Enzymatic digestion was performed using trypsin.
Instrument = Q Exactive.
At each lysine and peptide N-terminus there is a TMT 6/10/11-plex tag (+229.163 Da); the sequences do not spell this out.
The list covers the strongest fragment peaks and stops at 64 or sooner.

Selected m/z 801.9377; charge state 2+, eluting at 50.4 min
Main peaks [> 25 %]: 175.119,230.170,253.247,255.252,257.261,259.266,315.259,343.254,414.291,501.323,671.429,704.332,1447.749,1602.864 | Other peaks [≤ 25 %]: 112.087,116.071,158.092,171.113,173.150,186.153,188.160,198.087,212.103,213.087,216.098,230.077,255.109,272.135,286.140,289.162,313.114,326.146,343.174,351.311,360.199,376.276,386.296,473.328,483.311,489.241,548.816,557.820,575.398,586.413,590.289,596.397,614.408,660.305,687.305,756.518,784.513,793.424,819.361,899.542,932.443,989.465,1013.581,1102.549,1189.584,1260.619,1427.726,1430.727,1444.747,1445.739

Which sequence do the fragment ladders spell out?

Converting the precursor at m/z 801.9377 (2+) to neutral mass gives 1601.861 Da.

Take water plus a proton (19.018) as the start and read the y series from the C-terminus:
y1 175.119: +156.101 = R
y2 289.162: +114.043 = N
y3 360.199: +71.037 = A
y4 489.241: +129.042 = E
y5 590.289: +101.048 = T
y6 704.332: +114.043 = N
y7 819.361: +115.029 = D
y8 932.443: +113.082 = L/I
y9 989.465: +57.022 = G
y10 1102.549: +113.084 = L/I
y11 1189.584: +87.035 = S
y12 1260.619: +71.035 = A
Remainder from the last y ion to MH+: 342.25 = L/I with the terminal +229.16

b series, reading in from the N-terminus, initial value a proton (1.007):
b1 343.254: +342.247 = L/I with the terminal +229.16
b2 414.291: +71.037 = A
b3 501.323: +87.032 = S
b4 614.408: +113.085 = L/I
b5 671.429: +57.021 = G
b6 784.513: +113.084 = L/I
b7 899.542: +115.029 = D
b8 1013.581: +114.039 = N

Peptide match LASIGLDNTEANR; calc. mass 1601.858 Da. These steps cannot tell L from I.

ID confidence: firm
Ions assigned:
112.087 → immonium R-NH3
158.092 → y1-NH3
171.113 → int. IG
175.119 → y1
198.087 → int. NT-H2O
216.098 → int. NT
230.077 → int. DN
230.170 → cleaved tag
272.135 → y2-NH3
286.140 → int. GLD
289.162 → y2
315.259 → a1
343.174 → y3-NH3
343.254 → b1
360.199 → y3
386.296 → a2
414.291 → b2
473.328 → a3
483.311 → b3-H2O
489.241 → y4
501.323 → b3
586.413 → a4
590.289 → y5
596.397 → b4-H2O
614.408 → b4
671.429 → b5
687.305 → y6-NH3
704.332 → y6
756.518 → a6
784.513 → b6
793.424 → prec-NH3++
819.361 → y7
899.542 → b7
932.443 → y8
989.465 → y9
1013.581 → b8
1102.549 → y10
1189.584 → y11
1260.619 → y12
1602.864 → prec